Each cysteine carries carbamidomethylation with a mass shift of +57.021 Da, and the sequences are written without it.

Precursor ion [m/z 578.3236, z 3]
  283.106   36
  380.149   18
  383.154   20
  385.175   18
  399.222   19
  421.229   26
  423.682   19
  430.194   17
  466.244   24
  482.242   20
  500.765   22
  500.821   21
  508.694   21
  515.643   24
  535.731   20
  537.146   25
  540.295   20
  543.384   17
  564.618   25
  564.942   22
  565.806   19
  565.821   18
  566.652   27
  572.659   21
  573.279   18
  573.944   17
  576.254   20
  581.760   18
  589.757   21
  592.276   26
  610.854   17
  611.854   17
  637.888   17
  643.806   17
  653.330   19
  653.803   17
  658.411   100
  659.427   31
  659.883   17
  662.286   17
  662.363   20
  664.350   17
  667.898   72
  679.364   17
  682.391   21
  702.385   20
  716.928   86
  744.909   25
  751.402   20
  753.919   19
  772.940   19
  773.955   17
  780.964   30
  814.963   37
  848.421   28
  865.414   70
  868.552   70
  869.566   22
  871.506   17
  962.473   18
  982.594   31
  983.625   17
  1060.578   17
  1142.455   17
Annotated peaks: none made
Top candidate: unknown

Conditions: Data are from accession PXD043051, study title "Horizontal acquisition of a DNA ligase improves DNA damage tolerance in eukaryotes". The sample derives from Adineta vaga. The sample: material: whole animal soluble protein extract. Protease for the digest: trypsin. Instrument | timsTOF Pro.